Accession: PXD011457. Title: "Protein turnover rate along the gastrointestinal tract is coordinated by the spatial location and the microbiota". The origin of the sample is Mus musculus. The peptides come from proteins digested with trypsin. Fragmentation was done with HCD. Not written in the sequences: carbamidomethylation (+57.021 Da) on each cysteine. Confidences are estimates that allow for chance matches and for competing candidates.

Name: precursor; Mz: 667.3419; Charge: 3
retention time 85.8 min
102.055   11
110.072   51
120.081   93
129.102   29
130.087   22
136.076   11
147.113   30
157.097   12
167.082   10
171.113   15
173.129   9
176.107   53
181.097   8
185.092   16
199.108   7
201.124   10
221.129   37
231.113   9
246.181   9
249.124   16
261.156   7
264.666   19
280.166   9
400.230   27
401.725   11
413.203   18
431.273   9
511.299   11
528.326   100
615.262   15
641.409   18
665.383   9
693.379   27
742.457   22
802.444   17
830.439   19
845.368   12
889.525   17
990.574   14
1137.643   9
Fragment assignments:
y1: 147.113
y4: 431.273
y5: 528.326
y5 2+: 264.666
y6: 641.409
y7: 742.457
y8: 889.525
y9: 990.574
y10: 1137.643
b2: 249.124
y1-H2O: 129.102
y1-NH3: 130.087
y5-NH3: 511.299
b2-H2O: 231.113
b8-H2O: 845.368
a2: 221.129
internal-PS-CO: 157.097
internal-PS-H2O: 167.082
internal-TP-CO: 171.113
internal-SL-CO: 173.129
internal-TP-H2O: 181.097
internal-PS: 185.092
internal-TP: 199.108
internal-SL: 201.124
internal-PSLD: 413.203
internal-PSLDSD: 615.262
imm. F: 120.081
Peptide: FTPSLDSDFTFTLPAGRK (very strong)
Precursor mass error: -0.6 ppm | Matched intensity: 69% | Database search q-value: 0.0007 | Organism: Mus musculus | Neutral mass: 1999.004 Da | Termini: one end was not made by the enzyme | Residues the ladder does not order: F1-T2, P3-D8, A15-R17